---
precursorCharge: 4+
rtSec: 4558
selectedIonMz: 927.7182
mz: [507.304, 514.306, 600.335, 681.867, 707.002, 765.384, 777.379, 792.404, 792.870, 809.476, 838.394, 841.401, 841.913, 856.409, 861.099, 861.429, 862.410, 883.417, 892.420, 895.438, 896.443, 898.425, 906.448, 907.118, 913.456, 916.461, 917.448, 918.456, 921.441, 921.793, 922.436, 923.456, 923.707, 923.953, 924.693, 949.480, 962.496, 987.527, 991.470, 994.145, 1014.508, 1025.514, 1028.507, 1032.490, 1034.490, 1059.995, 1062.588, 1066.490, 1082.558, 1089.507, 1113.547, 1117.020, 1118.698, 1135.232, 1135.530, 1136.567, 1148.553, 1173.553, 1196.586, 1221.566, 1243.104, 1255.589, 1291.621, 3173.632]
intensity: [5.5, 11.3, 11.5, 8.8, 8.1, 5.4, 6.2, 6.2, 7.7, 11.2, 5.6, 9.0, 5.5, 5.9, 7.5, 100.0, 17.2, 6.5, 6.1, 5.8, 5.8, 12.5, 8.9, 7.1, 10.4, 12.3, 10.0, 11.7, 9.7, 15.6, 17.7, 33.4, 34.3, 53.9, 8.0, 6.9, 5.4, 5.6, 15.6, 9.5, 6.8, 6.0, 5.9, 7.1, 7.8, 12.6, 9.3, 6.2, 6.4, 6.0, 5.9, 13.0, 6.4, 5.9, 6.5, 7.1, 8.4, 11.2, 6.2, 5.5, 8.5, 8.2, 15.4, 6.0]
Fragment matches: 841.401 -> y(15)++; 898.425 -> y(16)++; 991.470 -> y(17)++; 1059.995 -> y(18)++; 707.002 -> y(18)+++; 1117.020 -> y(19)++; 1173.553 -> y(20)++; 1066.490 -> y(26)+++; 1062.588 -> b(8)+; 600.335 -> b(9)++; 681.867 -> b(10)++; 1082.558 -> b(16)++; 892.420 -> b(21)+++; 923.456 -> parent-NH3++++; 923.707 -> parent-NH3++++ iso1; 923.953 -> parent-NH3++++ iso2
Matches:
1. RLQLYQLFHYLNHWNHFGSGYRGSSLNIMR, probability 0.90
Modifications: none
Molecular formula: C170H247N51O42S
Calculated mass: 3706.8480 Da
Error: -1.2 ppm
Explained intensity: 34%
Cleavages seen: 11 of 29
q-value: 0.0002
Residues the ladder does not order: R1-L4, Y5-F8, F17-Y21, R22-R30

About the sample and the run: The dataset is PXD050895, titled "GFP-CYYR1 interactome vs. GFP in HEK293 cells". Sample species: Homo sapiens. Recorded for this sample: strain: HEK293; material: cell lysate; extract: GFP-Trap affinity pull-down. The peptides result from digestion with trypsin. The instrument in this experiment was Q Exactive HF-X; ions were fragmented by HCD.